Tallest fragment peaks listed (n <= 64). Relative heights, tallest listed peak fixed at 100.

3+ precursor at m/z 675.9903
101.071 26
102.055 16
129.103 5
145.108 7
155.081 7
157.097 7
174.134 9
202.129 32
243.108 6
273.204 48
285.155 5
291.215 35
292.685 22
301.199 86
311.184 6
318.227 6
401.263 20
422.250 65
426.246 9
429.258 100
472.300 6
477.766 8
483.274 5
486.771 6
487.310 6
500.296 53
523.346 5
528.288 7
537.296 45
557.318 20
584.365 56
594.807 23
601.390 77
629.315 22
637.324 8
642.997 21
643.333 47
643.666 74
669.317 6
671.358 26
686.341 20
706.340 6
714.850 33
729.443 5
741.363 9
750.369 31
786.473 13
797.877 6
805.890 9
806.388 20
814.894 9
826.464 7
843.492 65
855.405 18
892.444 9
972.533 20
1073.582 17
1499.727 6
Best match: (+144.10)-GVQAGNS(+79.97)DTEGGQPGRK(+144.10)
Confidence: 98%
Modifications: an iTRAQ 4-plex tag on the N-terminus, phosphorylation on S7 and an iTRAQ 4-plex tag on K17 | Precursor error: -1.5 ppm | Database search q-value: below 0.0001 | Species: Mus musculus | Residues whose order the peaks leave open: P14-R16
Marked peaks:
101.071 → imm Q
102.055 → imm E
145.108 → cleaved tag
155.081 → int PG
174.134 → a1+
202.129 → b1+
243.108 → int AGN
273.204 → a2+
291.215 → y1+
292.685 → y4-NH3++
301.199 → b2+
311.184 → int PGR
401.263 → a3+
422.250 → y7++
429.258 → b3+
472.300 → a4+
477.766 → y8-H2O++
483.274 → b4-NH3+
486.771 → y8++
487.310 → y3-NH3+
500.296 → b4+
528.288 → y9-H2O++
537.296 → y9++
557.318 → b5+
584.365 → y4-NH3+
594.807 → y10++
601.390 → y4+
629.315 → y11-H3PO4++
643.333 → precursor-H3PO4+++
643.666 → precursor-H3PO4+++ isotope
671.358 → b6+
686.341 → y12-H3PO4++
714.850 → y13-H3PO4++
729.443 → y5+
750.369 → y14-H3PO4++
786.473 → y6+
826.464 → y7-NH3+
843.492 → y7+
855.405 → b8-H3PO4+
972.533 → y8+
1073.582 → y9+
1499.727 → y14-H3PO4+

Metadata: The sample material stems from Mus musculus. Urea/thiourea lysis, reduction/alkylation, trypsin digestion, 4-plex iTRAQ labelling, phosphopeptide enrichment into single, multi and non-phosphorylated pools, offline HILIC fractionation (10 fractions), DDA on Q Exactive Plus. The sample: material: primary astrocytes; extract: singly phosphorylated peptides; fraction: 2. Protease: trypsin.